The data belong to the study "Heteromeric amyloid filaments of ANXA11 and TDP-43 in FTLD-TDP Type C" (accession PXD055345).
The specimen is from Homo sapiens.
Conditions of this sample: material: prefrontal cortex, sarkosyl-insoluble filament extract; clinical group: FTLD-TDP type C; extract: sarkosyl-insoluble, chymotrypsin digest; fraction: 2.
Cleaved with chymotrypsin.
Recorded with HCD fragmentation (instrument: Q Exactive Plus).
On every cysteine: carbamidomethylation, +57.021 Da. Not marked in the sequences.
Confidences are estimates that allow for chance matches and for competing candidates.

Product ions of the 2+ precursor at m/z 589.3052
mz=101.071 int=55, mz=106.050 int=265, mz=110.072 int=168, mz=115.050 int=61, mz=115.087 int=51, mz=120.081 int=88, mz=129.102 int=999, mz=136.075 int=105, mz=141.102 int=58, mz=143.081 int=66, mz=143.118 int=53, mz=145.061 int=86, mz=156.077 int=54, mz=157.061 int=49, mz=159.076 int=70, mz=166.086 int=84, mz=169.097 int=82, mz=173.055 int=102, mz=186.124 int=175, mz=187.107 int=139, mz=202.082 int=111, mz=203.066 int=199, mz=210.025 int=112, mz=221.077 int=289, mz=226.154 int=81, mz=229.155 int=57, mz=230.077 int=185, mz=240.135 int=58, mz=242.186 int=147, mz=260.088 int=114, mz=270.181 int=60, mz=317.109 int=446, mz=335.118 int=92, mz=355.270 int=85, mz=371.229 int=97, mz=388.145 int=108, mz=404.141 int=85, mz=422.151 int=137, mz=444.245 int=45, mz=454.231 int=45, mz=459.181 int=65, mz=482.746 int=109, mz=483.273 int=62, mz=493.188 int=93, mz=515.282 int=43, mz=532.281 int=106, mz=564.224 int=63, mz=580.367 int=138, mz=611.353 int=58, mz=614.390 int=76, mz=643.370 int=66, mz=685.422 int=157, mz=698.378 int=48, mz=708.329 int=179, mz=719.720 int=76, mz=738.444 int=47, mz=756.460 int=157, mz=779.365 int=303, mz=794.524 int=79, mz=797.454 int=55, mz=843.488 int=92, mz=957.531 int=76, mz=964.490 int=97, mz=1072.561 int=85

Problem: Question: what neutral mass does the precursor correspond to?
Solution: That works out to 1176.596 Da: (m/z − 1.00728) × 2.

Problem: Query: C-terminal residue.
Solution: S (serine).

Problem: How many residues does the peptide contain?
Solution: 13 residues.

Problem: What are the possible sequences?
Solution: IKITSAAASGGDS [0.99]

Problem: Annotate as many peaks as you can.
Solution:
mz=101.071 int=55 unknown, mz=106.050 int=265 y1, mz=110.072 int=168 unknown, mz=115.050 int=61 unknown, mz=115.087 int=51 unknown, mz=120.081 int=88 unknown, mz=129.102 int=999 unknown, mz=136.075 int=105 unknown, mz=141.102 int=58 unknown, mz=143.081 int=66 unknown, mz=143.118 int=53 unknown, mz=145.061 int=86 unknown, mz=156.077 int=54 unknown, mz=157.061 int=49 unknown, mz=159.076 int=70 unknown, mz=166.086 int=84 unknown, mz=169.097 int=82 unknown, mz=173.055 int=102 unknown, mz=186.124 int=175 unknown, mz=187.107 int=139 unknown, mz=202.082 int=111 int(SGG), mz=203.066 int=199 y2-H2O, mz=210.025 int=112 unknown, mz=221.077 int=289 y2, mz=226.154 int=81 unknown, mz=229.155 int=57 unknown, mz=230.077 int=185 int(GGD), mz=240.135 int=58 unknown, mz=242.186 int=147 b2, mz=260.088 int=114 y3-H2O, mz=270.181 int=60 unknown, mz=317.109 int=446 y4-H2O, mz=335.118 int=92 y4, mz=355.270 int=85 b3, mz=371.229 int=97 unknown, mz=388.145 int=108 unknown, mz=404.141 int=85 y5-H2O, mz=422.151 int=137 y5, mz=444.245 int=45 unknown, mz=454.231 int=45 unknown, mz=459.181 int=65 unknown, mz=482.746 int=109 unknown, mz=483.273 int=62 unknown, mz=493.188 int=93 y6, mz=515.282 int=43 unknown, mz=532.281 int=106 unknown, mz=564.224 int=63 y7, mz=580.367 int=138 unknown, mz=611.353 int=58 unknown, mz=614.390 int=76 b6, mz=643.370 int=66 unknown, mz=685.422 int=157 b7, mz=698.378 int=48 unknown, mz=708.329 int=179 unknown, mz=719.720 int=76 unknown, mz=738.444 int=47 b8-H2O, mz=756.460 int=157 b8, mz=779.365 int=303 unknown, mz=794.524 int=79 unknown, mz=797.454 int=55 unknown, mz=843.488 int=92 b9, mz=957.531 int=76 b11, mz=964.490 int=97 unknown, mz=1072.561 int=85 b12

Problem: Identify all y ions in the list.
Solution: y1, y2, y4, y5, y6 and y7.

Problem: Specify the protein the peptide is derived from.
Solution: GRAM domain-containing protein 4 (GRAMD4, Q6IC98), residues 566 to 578.